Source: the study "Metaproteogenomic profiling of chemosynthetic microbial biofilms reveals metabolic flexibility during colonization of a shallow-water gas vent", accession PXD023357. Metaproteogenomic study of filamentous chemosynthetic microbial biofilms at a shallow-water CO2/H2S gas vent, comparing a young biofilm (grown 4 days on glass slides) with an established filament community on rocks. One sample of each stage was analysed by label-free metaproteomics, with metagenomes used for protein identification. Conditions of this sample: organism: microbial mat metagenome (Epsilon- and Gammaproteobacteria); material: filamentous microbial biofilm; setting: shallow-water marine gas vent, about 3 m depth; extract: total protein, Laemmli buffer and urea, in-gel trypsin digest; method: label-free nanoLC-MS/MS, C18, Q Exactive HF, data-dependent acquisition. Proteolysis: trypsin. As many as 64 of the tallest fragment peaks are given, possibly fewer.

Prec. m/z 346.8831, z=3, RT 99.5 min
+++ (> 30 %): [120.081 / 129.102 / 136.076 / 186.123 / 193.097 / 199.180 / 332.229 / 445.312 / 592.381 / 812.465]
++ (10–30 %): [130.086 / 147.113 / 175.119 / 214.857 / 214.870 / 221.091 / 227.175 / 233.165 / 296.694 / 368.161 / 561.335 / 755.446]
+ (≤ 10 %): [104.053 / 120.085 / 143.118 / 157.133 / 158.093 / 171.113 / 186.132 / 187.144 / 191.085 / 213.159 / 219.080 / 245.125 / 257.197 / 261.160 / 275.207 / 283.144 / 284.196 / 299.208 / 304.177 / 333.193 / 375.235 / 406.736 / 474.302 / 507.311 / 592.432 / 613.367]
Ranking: {"LIGYFLGKK": 0.99}
Calculated mass: 1037.6274 Da
Mass error: +0.1 ppm
Bonds covered: 7 of 8
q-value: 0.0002
Measured neutral mass: 1037.627 Da
Peak assignments:
120.08 → immonium F
129.10 → y1-H2O
130.09 → y1-NH3
136.08 → immonium Y
143.12 → int IG-CO
147.11 → y1
171.11 → int IG
186.12 → int GK
193.10 → int GY-CO
199.18 → a2
221.09 → int GY
227.18 → b2
233.17 → int FL-CO
257.20 → y2-H2O
261.16 → int FL
275.21 → y2
284.20 → b3
296.69 → y5^2
299.21 → int LGK
332.23 → y3
368.16 → int GYF
406.74 → y7^2
445.31 → y4
592.38 → y5
755.45 → y6
812.47 → y7